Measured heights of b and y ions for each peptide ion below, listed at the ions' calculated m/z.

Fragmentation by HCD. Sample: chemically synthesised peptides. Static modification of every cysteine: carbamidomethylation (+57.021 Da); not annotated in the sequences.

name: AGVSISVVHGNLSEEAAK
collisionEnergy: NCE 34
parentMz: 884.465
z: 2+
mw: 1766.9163
m/z | intensité [%] | attribution
--- | --- | ---
147.113 | 25 | y1
218.150 | 25 | y2
228.134 | 19 | b3
289.187 | 23 | y3
315.166 | 30 | b4
418.230 | 19 | y4
428.250 | 5 | b5
515.282 | 7 | b6
528.259 | 18 | y10^2+
547.272 | 5 | y5
577.794 | 7 | y11^2+
614.351 | 10 | b7
634.304 | 21 | y6
670.844 | 17 | y13^2+
713.419 | 5 | b8
727.386 | 8 | y14^2+
747.388 | 11 | y7
770.902 | 17 | y15^2+
775.894 | 3 | b16^2+
820.436 | 6 | y16^2+
848.947 | 5 | y17^2+
850.478 | 13 | b9
861.431 | 11 | y8
907.500 | 9 | b10
918.453 | 82 | y9
1021.543 | 9 | b11
1055.512 | 100 | y10
1134.627 | 12 | b12
1154.580 | 66 | y11
1253.648 | 27 | y12
1340.680 | 61 | y13
1350.701 | 7 | b14
1453.765 | 8 | y14
1479.744 | 14 | b15
1540.797 | 9 | y15
1550.781 | 10 | b16
1621.818 | 7 | b17
END

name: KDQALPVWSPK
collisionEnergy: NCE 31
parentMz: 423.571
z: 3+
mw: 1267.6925
m/z | intensité [%] | attribution
--- | --- | ---
147.113 | 58 | y1
222.116 | 5 | b4^2+
244.166 | 83 | y2
259.142 | 5 | y4^2+
331.198 | 16 | y3
357.203 | 54 | y6^2+
372.188 | 20 | b3
443.225 | 91 | b4
513.274 | 8 | b9^2+
517.277 | 57 | y4
556.309 | 77 | b5
616.345 | 24 | y5
653.362 | 2 | b6
713.398 | 100 | y6
END

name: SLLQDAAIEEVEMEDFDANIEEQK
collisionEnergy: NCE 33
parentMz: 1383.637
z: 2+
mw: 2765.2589
m/z | intensité [%] | attribution
--- | --- | ---
147.113 | 75 | y1
201.123 | 96 | b2
275.171 | 43 | y2
314.207 | 51 | b3
533.257 | 48 | y4
646.341 | 53 | y5
699.367 | 63 | b7
760.384 | 60 | y6
812.451 | 44 | b8
831.421 | 100 | y7
1093.516 | 52 | y9
END

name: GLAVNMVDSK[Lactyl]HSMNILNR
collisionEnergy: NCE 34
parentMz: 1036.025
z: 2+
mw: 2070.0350
m/z | intensité [%] | attribution
--- | --- | ---
171.113 | 65 | b2
175.119 | 39 | y1
242.150 | 96 | b3
289.162 | 18 | y2
341.218 | 12 | b4
402.246 | 23 | y3
455.261 | 7 | b5
515.330 | 11 | y4
586.302 | 12 | b6
629.373 | 20 | y5
636.330 | 10 | y10^2+
743.378 | 11 | y12^2+
760.413 | 23 | y6
808.898 | 7 | y13^2+
847.445 | 65 | y7
865.919 | 5 | y14^2+
915.453 | 9 | y15^2+
950.972 | 10 | y16^2+
984.504 | 84 | y8
1184.620 | 29 | y9
1224.604 | 7 | b11
1271.652 | 75 | y10
1386.679 | 100 | y11
1442.677 | 6 | b13
1485.748 | 60 | y12
1556.720 | 9 | b14
1616.788 | 38 | y13
1730.831 | 48 | y14
1829.900 | 7 | y15
END